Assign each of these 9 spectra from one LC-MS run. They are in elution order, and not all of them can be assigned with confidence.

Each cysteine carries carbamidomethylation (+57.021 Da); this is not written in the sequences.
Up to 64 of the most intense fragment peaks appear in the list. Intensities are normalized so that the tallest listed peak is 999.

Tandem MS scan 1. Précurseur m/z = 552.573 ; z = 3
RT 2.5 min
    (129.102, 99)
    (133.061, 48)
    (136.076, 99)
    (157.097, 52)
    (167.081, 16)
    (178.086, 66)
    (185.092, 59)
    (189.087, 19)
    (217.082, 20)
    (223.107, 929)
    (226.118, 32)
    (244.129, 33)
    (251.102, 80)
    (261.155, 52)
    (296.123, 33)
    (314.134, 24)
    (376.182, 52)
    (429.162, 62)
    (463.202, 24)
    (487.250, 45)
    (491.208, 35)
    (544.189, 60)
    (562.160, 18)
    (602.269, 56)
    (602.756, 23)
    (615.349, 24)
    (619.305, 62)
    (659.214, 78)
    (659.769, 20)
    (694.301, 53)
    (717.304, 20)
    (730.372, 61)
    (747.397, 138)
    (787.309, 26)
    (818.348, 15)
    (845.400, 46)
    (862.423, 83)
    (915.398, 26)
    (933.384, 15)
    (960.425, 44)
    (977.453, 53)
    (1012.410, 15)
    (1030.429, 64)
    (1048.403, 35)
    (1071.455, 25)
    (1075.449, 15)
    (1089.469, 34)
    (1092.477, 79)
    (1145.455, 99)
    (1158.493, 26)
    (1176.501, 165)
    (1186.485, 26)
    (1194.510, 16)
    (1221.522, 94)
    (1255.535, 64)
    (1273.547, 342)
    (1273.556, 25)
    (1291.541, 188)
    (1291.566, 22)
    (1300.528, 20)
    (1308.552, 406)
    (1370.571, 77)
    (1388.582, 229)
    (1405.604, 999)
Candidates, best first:
1. QEPPDPEEDKDDNK (prob. 0.90)
Residues whose order the peaks leave open: Q1-P4, P6-D9, N13-K14
Explained peaks: 129.102 y1-H2O, 244.129 y2-NH3, 261.155 y2, 376.182 y3, 491.208 y4, 602.756 y10++, 619.305 y5, 717.304 y6-NH3, 1071.455 y9-H2O, 1089.469 y9, 1186.485 y10-H2O

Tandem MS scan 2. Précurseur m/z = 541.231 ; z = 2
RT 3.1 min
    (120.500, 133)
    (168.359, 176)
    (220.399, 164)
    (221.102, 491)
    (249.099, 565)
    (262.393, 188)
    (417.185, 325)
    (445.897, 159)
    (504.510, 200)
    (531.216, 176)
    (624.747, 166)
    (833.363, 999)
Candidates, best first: unassigned

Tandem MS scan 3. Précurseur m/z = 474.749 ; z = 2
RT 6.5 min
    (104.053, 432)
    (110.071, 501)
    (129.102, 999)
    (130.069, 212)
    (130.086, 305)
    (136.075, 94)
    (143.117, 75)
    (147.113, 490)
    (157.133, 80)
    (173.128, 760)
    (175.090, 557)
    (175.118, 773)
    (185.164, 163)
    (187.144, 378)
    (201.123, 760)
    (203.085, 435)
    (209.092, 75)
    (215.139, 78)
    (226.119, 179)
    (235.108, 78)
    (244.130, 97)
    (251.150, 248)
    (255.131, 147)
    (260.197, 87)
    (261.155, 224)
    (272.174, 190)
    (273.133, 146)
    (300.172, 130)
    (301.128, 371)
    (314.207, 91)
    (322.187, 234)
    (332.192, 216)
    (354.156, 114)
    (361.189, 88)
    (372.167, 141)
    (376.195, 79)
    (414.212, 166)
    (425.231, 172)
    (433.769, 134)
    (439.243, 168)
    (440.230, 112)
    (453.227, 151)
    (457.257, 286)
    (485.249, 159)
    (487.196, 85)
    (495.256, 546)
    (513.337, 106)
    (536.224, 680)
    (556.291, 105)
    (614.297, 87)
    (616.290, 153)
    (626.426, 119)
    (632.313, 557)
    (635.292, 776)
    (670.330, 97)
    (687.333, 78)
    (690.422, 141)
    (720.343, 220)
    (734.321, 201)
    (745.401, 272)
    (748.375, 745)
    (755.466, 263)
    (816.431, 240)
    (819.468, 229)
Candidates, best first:
1. SLLVCNSR (prob. 0.80)
Explained peaks: 173.128 a2, 175.118 y1, 201.123 b2, 314.207 b3, 376.195 y3, 536.224 y4, 635.292 y5, 748.375 y6

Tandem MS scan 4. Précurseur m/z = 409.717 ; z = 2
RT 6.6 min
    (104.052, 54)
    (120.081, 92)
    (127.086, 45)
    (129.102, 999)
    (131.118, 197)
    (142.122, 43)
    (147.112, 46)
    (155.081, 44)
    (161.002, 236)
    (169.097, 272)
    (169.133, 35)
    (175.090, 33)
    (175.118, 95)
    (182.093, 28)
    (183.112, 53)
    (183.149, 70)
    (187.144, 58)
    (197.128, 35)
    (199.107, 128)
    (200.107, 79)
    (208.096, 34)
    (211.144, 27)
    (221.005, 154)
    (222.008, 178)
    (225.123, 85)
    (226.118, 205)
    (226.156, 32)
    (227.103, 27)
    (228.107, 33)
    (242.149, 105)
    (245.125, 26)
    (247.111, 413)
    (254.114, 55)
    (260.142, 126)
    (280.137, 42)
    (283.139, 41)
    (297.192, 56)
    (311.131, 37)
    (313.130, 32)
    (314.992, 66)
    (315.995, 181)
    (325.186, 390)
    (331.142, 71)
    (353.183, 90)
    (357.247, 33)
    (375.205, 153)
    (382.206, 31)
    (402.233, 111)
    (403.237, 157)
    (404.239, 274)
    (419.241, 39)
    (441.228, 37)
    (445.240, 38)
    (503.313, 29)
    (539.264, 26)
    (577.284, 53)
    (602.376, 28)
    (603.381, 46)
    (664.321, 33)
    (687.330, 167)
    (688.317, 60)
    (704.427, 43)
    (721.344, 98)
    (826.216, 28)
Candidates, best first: unknown

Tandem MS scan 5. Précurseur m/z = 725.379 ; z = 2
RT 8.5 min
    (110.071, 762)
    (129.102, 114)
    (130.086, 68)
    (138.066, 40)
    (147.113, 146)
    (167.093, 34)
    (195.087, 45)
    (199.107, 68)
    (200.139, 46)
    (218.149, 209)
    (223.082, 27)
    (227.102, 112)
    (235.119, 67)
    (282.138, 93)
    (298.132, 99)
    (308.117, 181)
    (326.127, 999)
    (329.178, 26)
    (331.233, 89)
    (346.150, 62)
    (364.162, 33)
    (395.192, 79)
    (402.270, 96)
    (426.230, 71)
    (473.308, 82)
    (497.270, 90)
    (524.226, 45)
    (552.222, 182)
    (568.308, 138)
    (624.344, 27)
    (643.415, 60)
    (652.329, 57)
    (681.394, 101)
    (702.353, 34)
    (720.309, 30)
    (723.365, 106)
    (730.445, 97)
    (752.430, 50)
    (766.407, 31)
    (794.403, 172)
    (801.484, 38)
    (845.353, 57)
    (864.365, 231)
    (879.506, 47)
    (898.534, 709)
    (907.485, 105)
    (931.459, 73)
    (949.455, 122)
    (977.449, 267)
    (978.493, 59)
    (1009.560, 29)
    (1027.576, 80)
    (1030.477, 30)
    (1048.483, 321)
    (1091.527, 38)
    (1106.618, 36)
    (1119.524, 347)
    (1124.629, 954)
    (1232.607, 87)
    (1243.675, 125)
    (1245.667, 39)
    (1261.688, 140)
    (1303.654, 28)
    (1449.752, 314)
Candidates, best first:
1. (-17.03)-QRERESHAAALAK (prob. 0.70)
Explained peaks: 110.071 immonium H, 129.102 y1-H2O, 130.086 y1-NH3, 147.113 y1, 200.139 y2-H2O, 218.149 y2, 331.233 y3, 402.270 y4, 473.308 y5, 652.329 b12++, 681.394 y7, 949.455 a8, 977.449 b8, 1030.477 b9-H2O, 1048.483 b9, 1091.527 a10, 1119.524 b10, 1232.607 b11, 1303.654 b12, 1449.752 prec

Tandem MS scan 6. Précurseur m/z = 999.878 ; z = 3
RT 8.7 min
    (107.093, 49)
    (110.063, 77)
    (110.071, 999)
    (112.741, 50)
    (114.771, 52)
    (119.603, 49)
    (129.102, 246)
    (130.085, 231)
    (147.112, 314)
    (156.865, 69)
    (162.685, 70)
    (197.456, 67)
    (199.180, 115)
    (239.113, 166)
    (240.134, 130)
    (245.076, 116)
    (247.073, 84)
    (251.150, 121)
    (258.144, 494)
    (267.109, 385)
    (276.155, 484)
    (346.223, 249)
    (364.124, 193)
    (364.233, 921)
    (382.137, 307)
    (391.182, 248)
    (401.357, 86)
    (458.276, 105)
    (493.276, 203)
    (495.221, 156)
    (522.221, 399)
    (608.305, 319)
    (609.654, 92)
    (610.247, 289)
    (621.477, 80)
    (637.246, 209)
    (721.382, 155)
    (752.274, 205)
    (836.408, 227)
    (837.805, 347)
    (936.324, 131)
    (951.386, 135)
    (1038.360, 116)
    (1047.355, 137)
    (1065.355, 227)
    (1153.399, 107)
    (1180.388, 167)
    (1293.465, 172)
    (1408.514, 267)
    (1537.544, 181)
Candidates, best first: not identified

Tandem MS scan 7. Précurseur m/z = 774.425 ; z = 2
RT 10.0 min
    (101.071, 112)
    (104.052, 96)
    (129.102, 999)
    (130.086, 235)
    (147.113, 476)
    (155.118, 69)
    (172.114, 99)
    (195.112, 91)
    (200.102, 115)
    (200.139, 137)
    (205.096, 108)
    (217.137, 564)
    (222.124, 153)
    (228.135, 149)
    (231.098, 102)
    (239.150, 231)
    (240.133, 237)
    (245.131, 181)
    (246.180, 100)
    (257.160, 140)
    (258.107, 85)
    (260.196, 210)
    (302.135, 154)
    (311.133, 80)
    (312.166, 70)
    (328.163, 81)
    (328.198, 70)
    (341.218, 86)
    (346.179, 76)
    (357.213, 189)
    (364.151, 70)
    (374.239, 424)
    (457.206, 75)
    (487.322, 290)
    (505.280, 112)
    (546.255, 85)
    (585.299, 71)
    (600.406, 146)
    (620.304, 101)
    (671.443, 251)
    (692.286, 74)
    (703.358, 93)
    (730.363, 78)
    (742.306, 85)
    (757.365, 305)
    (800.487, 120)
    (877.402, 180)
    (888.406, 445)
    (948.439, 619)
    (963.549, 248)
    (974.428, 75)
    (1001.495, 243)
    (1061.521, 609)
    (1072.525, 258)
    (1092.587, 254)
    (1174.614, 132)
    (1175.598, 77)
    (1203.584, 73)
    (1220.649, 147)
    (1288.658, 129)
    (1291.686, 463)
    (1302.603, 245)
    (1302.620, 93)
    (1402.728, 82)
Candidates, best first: unidentified
Some peaks fit a peptide that may have been co-isolated: MLTEAIMHDCVVK/2 at m/z 773.87, with 147.113 y1, 245.131 b2, 246.180 y2, 346.179 b3, 505.280 y4, 620.304 y5, 757.365 y6, 888.406 y7, 1001.495 y8, 1072.525 y9, 1302.620 y11

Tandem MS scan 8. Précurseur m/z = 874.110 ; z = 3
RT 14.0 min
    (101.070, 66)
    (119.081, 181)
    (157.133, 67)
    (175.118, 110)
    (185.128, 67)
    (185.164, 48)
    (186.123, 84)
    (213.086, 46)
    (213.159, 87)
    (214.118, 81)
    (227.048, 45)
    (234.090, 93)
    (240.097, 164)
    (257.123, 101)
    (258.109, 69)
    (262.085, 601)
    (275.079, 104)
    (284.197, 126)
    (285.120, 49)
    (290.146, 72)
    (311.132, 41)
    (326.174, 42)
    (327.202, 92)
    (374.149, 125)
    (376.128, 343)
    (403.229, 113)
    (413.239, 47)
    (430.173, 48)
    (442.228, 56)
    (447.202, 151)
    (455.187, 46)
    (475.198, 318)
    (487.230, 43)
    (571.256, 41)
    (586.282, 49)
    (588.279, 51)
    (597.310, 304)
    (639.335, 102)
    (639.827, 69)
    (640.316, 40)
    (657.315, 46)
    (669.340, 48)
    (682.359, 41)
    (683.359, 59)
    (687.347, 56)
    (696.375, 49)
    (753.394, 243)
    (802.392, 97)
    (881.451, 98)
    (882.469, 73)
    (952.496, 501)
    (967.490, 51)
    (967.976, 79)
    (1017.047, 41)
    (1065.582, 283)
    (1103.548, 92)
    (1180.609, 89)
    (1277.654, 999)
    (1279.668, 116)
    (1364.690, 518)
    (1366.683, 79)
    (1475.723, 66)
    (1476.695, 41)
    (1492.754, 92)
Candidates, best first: not identified

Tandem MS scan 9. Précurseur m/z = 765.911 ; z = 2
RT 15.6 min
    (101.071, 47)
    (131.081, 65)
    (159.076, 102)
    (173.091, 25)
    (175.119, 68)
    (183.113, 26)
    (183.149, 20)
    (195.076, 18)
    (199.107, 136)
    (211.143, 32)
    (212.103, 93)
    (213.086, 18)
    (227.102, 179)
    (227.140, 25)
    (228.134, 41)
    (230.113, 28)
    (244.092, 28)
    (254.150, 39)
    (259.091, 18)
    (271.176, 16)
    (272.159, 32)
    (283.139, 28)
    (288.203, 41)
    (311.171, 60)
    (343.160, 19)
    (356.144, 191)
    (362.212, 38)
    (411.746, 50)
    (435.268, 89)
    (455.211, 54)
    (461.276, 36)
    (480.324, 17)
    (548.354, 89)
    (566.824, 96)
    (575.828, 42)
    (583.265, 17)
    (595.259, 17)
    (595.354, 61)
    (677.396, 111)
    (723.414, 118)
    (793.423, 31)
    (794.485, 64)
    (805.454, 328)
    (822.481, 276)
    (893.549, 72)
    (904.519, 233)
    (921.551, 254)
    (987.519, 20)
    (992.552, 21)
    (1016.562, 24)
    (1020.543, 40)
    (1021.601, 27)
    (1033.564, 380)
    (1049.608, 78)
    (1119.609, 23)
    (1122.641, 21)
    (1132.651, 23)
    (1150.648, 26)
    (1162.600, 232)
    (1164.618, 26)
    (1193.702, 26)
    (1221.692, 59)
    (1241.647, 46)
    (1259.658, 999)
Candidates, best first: no confident match

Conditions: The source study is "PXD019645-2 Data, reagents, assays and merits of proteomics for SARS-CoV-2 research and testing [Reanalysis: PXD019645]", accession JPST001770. The protein sample was treated with trypsin for digestion. What were the spectra measured on? Orbitrap Fusion Lumos.